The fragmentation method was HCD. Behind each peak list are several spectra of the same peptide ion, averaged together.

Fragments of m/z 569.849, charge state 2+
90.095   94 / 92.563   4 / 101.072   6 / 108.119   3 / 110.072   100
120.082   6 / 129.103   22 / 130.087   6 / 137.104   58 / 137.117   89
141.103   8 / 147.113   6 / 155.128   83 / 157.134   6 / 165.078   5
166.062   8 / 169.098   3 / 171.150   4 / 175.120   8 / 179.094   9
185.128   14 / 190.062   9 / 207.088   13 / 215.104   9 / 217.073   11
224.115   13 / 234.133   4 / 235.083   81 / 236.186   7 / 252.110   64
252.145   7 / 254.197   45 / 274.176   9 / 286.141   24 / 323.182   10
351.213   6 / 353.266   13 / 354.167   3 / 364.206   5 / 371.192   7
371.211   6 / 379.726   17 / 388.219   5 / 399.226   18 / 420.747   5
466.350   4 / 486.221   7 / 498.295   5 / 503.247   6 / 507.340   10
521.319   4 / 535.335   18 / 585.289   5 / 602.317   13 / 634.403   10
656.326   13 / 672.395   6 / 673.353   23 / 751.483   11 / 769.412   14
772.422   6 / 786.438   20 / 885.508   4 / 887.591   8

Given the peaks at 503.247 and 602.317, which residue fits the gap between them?
gap=99.070; residue=valine (V); residue mass=99.068

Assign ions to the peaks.
y1 at 155.128, y2 at 254.197, y3 at 353.266, y4 at 466.350, y7 at 751.483, y8 at 887.591, b2 at 252.110, b3 at 388.219, b4 at 503.247, b5 at 602.317, b6 at 673.353, b7 at 786.438, b8 at 885.508, y1-18 at 137.117, y2-18 at 236.186, b2-17 at 235.083, b3-17 at 371.192, b4-17 at 486.221, b5-17 at 585.289, b6-17 at 656.326, b7-17 at 769.412, a2 at 224.115, internal AI-28 at 157.134, internal AI at 185.128, internal DV at 215.104, internal K[+8.0142]D at 252.145, internal HK[+8.0142] at 274.176, internal DVA at 286.141, internal K[+8.0142]DV at 351.213, internal DVAI at 399.226, imm(H) at 110.072

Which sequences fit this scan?
NHK[+8.0142]DVAIVVK[+8.0142]
Conf.: 99%
Other possibilities: -

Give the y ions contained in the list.
y1, y2, y3, y4, y7 and y8.

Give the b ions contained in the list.
b2, b3, b4, b5, b6, b7 and b8.

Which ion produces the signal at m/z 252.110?
m/z 252.110: b2, the first 2 residues (NH), charge 1+.